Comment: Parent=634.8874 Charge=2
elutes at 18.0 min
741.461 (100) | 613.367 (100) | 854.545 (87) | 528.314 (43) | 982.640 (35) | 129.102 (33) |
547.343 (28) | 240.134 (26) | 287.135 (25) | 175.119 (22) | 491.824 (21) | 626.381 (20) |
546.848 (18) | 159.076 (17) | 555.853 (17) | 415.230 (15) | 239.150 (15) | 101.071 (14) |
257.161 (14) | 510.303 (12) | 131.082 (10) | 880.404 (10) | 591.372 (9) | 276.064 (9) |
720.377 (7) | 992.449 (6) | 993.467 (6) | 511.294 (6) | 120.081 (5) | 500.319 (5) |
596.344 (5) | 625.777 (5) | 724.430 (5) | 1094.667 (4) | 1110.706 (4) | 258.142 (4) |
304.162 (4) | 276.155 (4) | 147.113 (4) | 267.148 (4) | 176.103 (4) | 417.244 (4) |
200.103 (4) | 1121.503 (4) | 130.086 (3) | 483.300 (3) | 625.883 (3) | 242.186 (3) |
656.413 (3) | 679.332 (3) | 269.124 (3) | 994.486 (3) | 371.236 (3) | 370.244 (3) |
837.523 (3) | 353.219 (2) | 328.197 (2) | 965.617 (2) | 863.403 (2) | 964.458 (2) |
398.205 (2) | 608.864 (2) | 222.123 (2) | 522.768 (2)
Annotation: {"y(1)+": 175.119, "y(2)+": 304.162, "y(3)+": 417.244, "y(5)+": 613.367, "y(6)+": 741.461, "y(6)++": 371.236, "y(7)+": 854.545, "y(8)+": 982.640, "y(8)++": 491.824, "y(9)+": 1110.706, "y(9)++": 555.853, "y(10)++": 591.372, "b(2)+": 159.076, "b(3)+": 287.135, "b(4)+": 415.230, "b(5)+": 528.314, "b(6)+": 656.413, "b(9)+": 965.617, "y(5)-NH3+": 596.344, "y(6)-NH3+": 724.430, "y(7)-NH3+": 837.523, "y(9)-H2O++": 546.848, "y(9)-NH3++": 547.343, "b(3)-H2O+": 269.124, "b(4)-NH3+": 398.205, "b(5)-H2O+": 510.303, "a(2)+": 131.082, "a(5)+": 500.319, "prec-H2O++": 625.883, "AQ internal": 200.103, "KI internal": 242.186, "QK internal": 257.161, "AQK internal": 328.197, "QKI internal": 370.244, "immonium Q": 101.071}
Suggested sequence: SAQKIKPVLER 99%
Modified residues: none
Error: -0.8 ppm
Share of listed intensity explained: 76%
Backbone bonds with an ion: 9 of 10
Order taken from the database: P7-V8

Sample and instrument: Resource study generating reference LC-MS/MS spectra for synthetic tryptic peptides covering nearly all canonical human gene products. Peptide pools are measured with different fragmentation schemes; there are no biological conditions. Sample conditions: run type: standard. Fragmented by HCD. No biological sample was used; the peptides were synthesised.